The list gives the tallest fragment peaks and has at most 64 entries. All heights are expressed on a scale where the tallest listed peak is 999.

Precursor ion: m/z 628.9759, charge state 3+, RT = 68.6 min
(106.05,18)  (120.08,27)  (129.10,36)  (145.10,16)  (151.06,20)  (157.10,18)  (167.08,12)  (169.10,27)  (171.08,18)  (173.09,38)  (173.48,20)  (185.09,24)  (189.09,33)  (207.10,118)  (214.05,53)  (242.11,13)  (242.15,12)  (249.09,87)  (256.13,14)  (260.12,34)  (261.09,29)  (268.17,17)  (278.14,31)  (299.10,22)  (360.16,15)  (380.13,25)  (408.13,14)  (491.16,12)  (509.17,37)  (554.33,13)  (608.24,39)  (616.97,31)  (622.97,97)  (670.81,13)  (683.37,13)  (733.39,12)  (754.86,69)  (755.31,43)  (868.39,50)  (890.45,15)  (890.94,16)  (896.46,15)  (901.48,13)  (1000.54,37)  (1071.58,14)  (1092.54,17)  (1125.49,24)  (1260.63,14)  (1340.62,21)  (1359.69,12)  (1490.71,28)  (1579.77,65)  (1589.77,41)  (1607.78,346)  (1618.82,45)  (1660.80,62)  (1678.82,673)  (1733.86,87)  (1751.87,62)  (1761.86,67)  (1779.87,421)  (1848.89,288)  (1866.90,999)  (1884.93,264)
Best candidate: TM[Oxidation]MEVFLQEKSPAVATS [fairly high, 95%]
Modifications: oxidation on M2
Formula: C81H133N19O28S2
Theoretical neutral mass: 1883.9009 Da
Mass error: +2.6 ppm
Cleavages seen: 12 of 16
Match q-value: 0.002
Protein match: Ubiquitin-associated protein 2-like (UBAP2L, Q14157)
Residues: 429-445
Organism: Homo sapiens
Observed mass: 1883.906 Da
Order not shown by the fragments: T1-M2, Q8-E9, K10-S11, P12-A13
Peak labels:
  106.05 y(1)
  207.10 y(2)
  278.14 y(3)
  249.09 b(2)
  380.13 b(3)
  509.17 b(4)
  608.24 b(5)
  755.31 b(6)
  868.39 b(7)
  1125.49 b(9)
  1340.62 b(11)
  670.81 b(11)++
  754.86 b(13)++
  1607.78 b(14)
  1678.82 b(15)
  1779.87 b(16)
  189.09 y(2)-H2O
  260.12 y(3)-H2O
  1618.82 y(15)-H2O
  185.09 b(2)-CH4SO
  491.16 b(4)-H2O
  1490.71 b(13)-H2O
  1589.77 b(14)-H2O
  1660.80 b(15)-H2O
  1761.86 b(16)-H2O
  1751.87 a(16)
  622.97 parent-H2O+++
  145.10 internal AT-CO
  169.10 internal PA
  173.09 internal AT
  242.15 internal LQ
  256.13 internal SPA
  261.09 internal ME
  268.17 internal PAV
  360.16 internal MEV
  408.13 internal M[Oxidation]ME
  120.08 immonium F

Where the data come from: Organism: Homo sapiens. Experimental condition: run type: fraction series; strain: SK-N-MC expressing HLA-A*02:01; material: cells; health: Ewing sarcoma; treatment: untreated; extract: HLA class I peptides (bb7.2 immunoprecipitation); fraction: 8. Protease treatment was omitted before the peptides were measured. Recorded on Orbitrap Fusion.